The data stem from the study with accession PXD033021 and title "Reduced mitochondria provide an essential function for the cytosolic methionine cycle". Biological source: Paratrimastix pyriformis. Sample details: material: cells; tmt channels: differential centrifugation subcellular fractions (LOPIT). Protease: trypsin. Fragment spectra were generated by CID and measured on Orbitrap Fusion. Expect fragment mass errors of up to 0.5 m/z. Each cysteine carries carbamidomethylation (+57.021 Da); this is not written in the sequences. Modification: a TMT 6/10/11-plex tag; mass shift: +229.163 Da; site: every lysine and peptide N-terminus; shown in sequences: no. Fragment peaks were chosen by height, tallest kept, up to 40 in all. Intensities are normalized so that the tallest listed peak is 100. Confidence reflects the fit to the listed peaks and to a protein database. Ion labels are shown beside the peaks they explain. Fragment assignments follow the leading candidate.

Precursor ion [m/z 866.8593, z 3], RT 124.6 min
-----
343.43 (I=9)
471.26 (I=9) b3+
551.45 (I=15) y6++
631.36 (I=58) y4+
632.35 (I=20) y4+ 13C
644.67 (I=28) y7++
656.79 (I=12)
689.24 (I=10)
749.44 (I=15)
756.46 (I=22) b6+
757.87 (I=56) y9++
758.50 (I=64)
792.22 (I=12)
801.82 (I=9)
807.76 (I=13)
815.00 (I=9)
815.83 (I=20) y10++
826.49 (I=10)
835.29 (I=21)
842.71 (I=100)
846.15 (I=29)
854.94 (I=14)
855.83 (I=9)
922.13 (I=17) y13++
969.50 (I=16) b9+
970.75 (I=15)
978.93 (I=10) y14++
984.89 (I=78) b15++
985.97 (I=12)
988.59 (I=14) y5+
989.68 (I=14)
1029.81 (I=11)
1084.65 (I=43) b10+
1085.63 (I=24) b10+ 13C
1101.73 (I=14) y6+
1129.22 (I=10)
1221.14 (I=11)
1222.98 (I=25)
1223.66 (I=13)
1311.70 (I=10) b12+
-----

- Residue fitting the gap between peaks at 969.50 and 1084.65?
  The separation is 115.15, consistent with aspartate (D) at residue mass 115.03.

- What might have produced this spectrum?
  LGAATLGGVDNIWIKPGTK (99%)

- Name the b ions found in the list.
  b3, b6, b9, b10, b12 and b15.

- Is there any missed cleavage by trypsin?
  No missed cleavages.